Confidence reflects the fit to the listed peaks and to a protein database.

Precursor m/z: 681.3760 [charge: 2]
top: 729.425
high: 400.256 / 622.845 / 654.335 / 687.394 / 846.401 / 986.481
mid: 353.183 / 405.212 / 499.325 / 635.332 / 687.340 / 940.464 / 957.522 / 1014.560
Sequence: ALYGRNLENRR, probability 90%
Elemental formula: C57H96N22O17
Calculated monoisotopic mass: 1360.7324 Da
Error: +3.7 ppm
Matched intensity: 17%
Bonds covered: 3 of 10
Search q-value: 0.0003
Protein match: Curli production assembly/transport component CsgG (BKM63_12660, A0A1J7CIJ0)
Protein positions: 285-295
Order taken from the database: A1-Y3, R5-N6, L7-R11
Ion assignments: {"y5": 687.394, "y8": 1014.560, "b4": 405.212, "y7": 957.522}

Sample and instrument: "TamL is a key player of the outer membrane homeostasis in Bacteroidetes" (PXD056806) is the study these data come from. Sample species: Flavobacterium johnsoniae. Sample conditions: medium: CYE medium. The proteins had been digested by trypsin. The instrument in this experiment was timsTOF Pro.